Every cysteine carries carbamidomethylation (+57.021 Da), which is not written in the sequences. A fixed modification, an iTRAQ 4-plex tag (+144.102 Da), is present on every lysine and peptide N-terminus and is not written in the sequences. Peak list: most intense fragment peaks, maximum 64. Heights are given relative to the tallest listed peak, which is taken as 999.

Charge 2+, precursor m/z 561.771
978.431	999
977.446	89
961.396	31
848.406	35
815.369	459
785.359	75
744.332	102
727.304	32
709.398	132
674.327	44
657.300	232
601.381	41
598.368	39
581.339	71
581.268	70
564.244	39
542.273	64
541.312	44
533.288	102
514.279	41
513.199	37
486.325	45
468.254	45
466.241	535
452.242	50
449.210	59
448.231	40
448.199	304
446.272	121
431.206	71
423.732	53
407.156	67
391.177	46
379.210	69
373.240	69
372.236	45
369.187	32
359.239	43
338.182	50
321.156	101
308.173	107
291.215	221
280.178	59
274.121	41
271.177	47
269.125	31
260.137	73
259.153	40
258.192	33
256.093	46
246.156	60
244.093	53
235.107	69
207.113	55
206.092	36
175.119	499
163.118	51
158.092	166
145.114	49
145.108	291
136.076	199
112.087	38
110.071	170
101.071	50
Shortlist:
* YAYDQYR - 99%
Molecular formula: C49[13C]3H71N12[15N]O15
Share of listed intensity explained: 51%
Backbone bonds with an ion: 6 of 6
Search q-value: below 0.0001
From protein: C1GALT1-specific chaperone 1 (C1galt1c1, Q9JMG2)
Observed mass: 1121.527 Da
Matched peaks:
immonium Q 101.071
immonium R-NH3 112.087
immonium Y 136.076
cleaved tag 145.108
y1-NH3 158.092
y1 175.119
internal AY-CO 207.113
internal AY 235.107
internal DQ 244.093
a1 280.178
b1 308.173
y2-NH3 321.156
y2 338.182
b2 379.210
internal YDQ 407.156
y3-H2O 448.231
y3-NH3 449.210
y3 466.241
a3 514.279
b3 542.273
y4-NH3 564.244
y4 581.268
b4 657.300
y5-NH3 727.304
y5 744.332
b5 785.359
y6 815.369

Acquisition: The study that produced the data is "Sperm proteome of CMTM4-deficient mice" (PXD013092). Species of origin: Mus musculus. The sample: material: sperm; itraq mix: Cmtm4 knockout and wild type. Proteins were digested with trypsin. For these measurements the instrument was Q Exactive.